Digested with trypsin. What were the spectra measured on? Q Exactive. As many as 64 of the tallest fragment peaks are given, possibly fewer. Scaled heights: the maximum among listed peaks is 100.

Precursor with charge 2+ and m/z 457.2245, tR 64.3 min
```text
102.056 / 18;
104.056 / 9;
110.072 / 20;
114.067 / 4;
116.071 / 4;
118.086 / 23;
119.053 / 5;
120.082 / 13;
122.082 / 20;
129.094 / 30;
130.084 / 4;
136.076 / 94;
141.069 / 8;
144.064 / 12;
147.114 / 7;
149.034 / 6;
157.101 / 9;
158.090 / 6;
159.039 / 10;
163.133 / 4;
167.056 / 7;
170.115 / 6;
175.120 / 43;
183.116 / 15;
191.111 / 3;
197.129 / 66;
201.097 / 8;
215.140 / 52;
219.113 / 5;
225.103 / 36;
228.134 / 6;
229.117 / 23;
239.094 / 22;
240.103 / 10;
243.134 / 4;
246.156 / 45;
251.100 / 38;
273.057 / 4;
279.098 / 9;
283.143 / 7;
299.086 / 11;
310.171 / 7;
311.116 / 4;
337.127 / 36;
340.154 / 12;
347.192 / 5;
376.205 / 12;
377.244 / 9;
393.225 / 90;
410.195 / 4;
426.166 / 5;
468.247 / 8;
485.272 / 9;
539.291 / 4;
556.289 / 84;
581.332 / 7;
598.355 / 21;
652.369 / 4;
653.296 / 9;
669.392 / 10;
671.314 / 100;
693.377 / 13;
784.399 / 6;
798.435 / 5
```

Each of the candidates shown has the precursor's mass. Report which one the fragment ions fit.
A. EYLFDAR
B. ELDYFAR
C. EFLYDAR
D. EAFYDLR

Select B (ELDYFAR). Ion matches (b and y): 3 for A, 7 for B, 3 for C and 2 for D.

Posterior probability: 0.99
Peaks accounted for: [(175.120, "y1"), (246.156, "y2"), (393.225, "y3"), (556.289, "y4"), (671.314, "y5"), (784.399, "y6"), (243.134, "b2"), (158.090, "y1-NH3"), (340.154, "b3-H2O"), (102.056, "a1"), (215.140, "a2"), (219.113, "int(FA)"), (229.117, "int(LD)"), (279.098, "int(DY)"), (426.166, "int(DYF)"), (120.082, "imm. F"), (136.076, "imm. Y")]